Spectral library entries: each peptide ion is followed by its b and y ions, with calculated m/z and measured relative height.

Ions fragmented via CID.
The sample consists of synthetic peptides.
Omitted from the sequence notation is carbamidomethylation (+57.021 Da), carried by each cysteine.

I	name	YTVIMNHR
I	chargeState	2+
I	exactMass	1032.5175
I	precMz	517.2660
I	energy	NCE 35
175.119, 4 y1
265.118, 16 b2
279.134, 2 y4²⁺
312.178, 6 y2
335.676, 6 y5²⁺
364.187, 11 b3
385.211, 76 y6²⁺
426.221, 29 y3
435.734, 30 y7²⁺
477.271, 12 b4
557.261, 90 y4
608.311, 6 b5
670.345, 100 y5
722.354, 3 b6
769.414, 62 y6
859.413, 5 b7
870.461, 5 y7

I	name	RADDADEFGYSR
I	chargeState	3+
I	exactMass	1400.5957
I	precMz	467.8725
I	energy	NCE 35
172.090, 1 b3²⁺
175.119, 7 y1
213.111, 1 y3²⁺
228.146, 1 b2
241.622, 1 y4²⁺
262.151, 9 y2
265.122, 2 b5²⁺
315.156, 48 y5²⁺
322.635, 7 b6²⁺
343.172, 1 b3
379.677, 5 y6²⁺
387.157, 26 b7²⁺
425.214, 24 y3
460.691, 45 b8²⁺
472.709, 1 y8²⁺
482.236, 100 y4
489.202, 33 b9²⁺
529.237, 13 b5
530.223, 5 y9²⁺
570.733, 10 b10²⁺
587.736, 3 y10²⁺
614.249, 6 b11²⁺
623.255, 2 y11²⁺
629.304, 27 y5
644.263, 11 b6
758.347, 2 y6
773.306, 42 b7
873.374, 1 y7
920.374, 1 b8
977.396, 1 b9

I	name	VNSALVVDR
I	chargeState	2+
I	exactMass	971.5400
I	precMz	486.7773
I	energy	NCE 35
175.119, 10 y1
214.119, 37 b2
244.645, 1 y4²⁺
290.146, 18 y2
301.151, 14 b3
301.187, 14 y5²⁺
372.188, 14 b4
380.222, 2 y7²⁺
389.214, 57 y3
437.243, 5 y8²⁺
488.283, 1 y4
584.340, 24 b6
601.367, 69 y5
672.404, 28 y6
683.409, 8 b7
759.436, 100 y7
798.436, 3 b8
873.479, 9 y8

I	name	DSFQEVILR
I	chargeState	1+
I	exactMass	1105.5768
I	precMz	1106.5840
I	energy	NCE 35
350.135, 1 b3
401.287, 1 y3
478.193, 1 b4
500.355, 11 y4
607.236, 5 b5
629.398, 1 y5
706.304, 5 b6
757.457, 1 y6
819.388, 2 b7
904.525, 4 y7
932.472, 1 b8
991.557, 100 y8

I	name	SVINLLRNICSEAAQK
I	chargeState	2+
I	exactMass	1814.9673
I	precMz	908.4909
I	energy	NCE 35
275.171, 6 y2
300.192, 2 b3
346.208, 16 y3
414.235, 3 b4
417.246, 43 y4
510.743, 8 y9²⁺
512.319, 8 b9²⁺
527.319, 12 b5
546.288, 13 y5
592.334, 5 b10²⁺
633.320, 32 y6
640.403, 7 b6
645.335, 10 y11²⁺
700.372, 11 b12²⁺
701.877, 10 y12²⁺
735.890, 23 b13²⁺
758.899, 22 y13²⁺
771.409, 11 b14²⁺
793.351, 45 y7
796.504, 36 b7
815.441, 35 y14²⁺
835.438, 9 b15²⁺
910.547, 5 b8
1020.478, 22 y9
1023.631, 100 b9
1176.579, 16 y10
1183.662, 66 b10
1270.694, 25 b11
1289.663, 16 y11
1399.736, 97 b12
1402.747, 4 y12
1470.773, 66 b13
1516.790, 10 y13
1541.810, 96 b14
1629.874, 2 y14
1669.869, 41 b15

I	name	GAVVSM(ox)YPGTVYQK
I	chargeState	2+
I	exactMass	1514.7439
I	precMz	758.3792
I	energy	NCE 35
228.134, 3 b3
275.171, 3 y2
327.203, 6 b4
396.716, 1 y7²⁺
414.235, 3 b5
438.235, 37 y3
478.248, 1 y8²⁺
537.303, 11 y4
551.766, 2 y9²⁺
561.270, 11 b6
595.282, 7 y10²⁺
638.351, 4 y5
644.816, 36 y11²⁺
694.350, 12 y12²⁺
695.372, 7 y6
724.333, 45 b7
729.869, 1 y13²⁺
792.425, 100 y7
821.386, 3 b8
878.408, 3 b9
955.488, 49 y8
979.455, 9 b10
1078.524, 39 b11
1102.524, 21 y9
1189.556, 54 y10
1241.587, 13 b12
1288.624, 7 y11
1369.646, 11 b13
1387.693, 1 y12
1458.730, 1 y13

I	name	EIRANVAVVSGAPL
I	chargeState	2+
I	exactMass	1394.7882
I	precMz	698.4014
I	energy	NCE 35
229.155, 50 y2
243.134, 2 b2
300.192, 4 y3
357.213, 6 y4
377.714, 1 b7²⁺
399.235, 5 b3
427.248, 4 b8²⁺
444.245, 13 y5
470.272, 10 b4
476.782, 4 b9²⁺
520.298, 3 b10²⁺
543.314, 21 y6
577.338, 7 y12²⁺
584.315, 46 b5
584.328, 46 b12²⁺
632.854, 50 b13²⁺
633.880, 14 y13²⁺
642.382, 17 y7
683.383, 11 b6
713.419, 3 y8
754.421, 7 b7
812.488, 2 y9
853.489, 25 b8
926.531, 3 y10
952.557, 31 b9
997.568, 3 y11
1039.589, 8 b10
1096.611, 7 b11
1153.669, 3 y12
1167.648, 100 b12
1264.701, 1 b13
1266.753, 1 y13